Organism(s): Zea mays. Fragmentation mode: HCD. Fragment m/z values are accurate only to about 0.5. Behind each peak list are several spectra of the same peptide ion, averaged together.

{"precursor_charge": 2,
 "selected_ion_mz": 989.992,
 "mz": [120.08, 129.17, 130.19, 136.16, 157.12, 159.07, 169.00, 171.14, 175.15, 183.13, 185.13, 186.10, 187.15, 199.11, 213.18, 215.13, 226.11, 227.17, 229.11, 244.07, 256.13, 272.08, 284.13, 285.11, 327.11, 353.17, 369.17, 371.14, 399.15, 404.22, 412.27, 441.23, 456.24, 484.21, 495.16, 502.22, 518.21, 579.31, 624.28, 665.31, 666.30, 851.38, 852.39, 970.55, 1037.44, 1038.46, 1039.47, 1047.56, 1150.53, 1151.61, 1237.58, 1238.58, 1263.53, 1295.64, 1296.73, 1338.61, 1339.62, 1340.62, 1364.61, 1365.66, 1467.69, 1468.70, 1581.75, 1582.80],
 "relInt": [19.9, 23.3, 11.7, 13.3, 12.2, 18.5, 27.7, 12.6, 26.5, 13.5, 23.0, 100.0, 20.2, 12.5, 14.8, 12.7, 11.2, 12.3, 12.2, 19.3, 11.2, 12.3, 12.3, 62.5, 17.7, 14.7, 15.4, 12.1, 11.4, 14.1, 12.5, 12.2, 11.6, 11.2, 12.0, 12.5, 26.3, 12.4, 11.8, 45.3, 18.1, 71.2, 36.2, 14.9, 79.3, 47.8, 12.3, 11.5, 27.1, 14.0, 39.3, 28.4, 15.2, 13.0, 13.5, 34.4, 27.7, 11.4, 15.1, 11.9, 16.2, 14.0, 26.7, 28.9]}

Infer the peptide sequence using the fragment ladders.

The precursor ion at m/z 989.992 carries charge 2+, so its neutral mass is 1977.969 Da.

y ladder as read from the C-terminus, with water plus a proton (19.018) as the base:
y1 175.15: +156.13 = R
y3 404.22: +229.07 = possibly D + N, or K/Q + T
y4 518.21: +113.99 = N
y5 665.31: +147.10 = F
y6 851.38: +186.07 = W
y7 1037.44: +186.06 = W
y8 1150.53: +113.09 = L/I
y9 1237.58: +87.05 = S
y10 1338.61: +101.03 = T
y11 1467.69: +129.08 = E
y12 1581.75: +114.06 = N
From the last y ion to the whole peptide (MH+): 397.23 = an open gap

The b series is read from the N-terminus and starts from a proton (1.007):
b2 186.10: +185.09 = possibly A + N, or G + K/Q
b3 285.11: +99.01 = V

Given the precursor mass, the b ion at 285.11 and the y ion at 1581.75 break bonds that are 113.12 apart: L/I

Combined: [185.09]VLNETSLWWFN[229.07]R. These steps give only the mass of each gap. L is written for L/I.

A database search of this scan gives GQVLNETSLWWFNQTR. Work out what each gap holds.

GQ accounts for the 185.09 gap (calc. 185.080).
QT accounts for the 229.07 gap (calc. 229.106).
Peptide mass: 1977.970 Da (calculated).

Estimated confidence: 99%
Labelled peaks: imm. F at 120.08, y1-H2O at 157.12, imm. W at 159.07, b2-NH3 at 169.00, y1 at 175.15, b2 at 186.10, b3 at 285.11, y3 at 404.22, a5 at 484.21, b5-NH3 at 495.16, y4 at 518.21, b6-NH3 at 624.28, y5 at 665.31, y5+i at 666.30, y6 at 851.38, y6+i at 852.39, y7 at 1037.44, y7+i at 1038.46, y8 at 1150.53, y8+i at 1151.61, y9 at 1237.58, y9+i at 1238.58, y10 at 1338.61, y10+i at 1339.62, y11 at 1467.69, y11+i at 1468.70, y12 at 1581.75, y12+i at 1582.80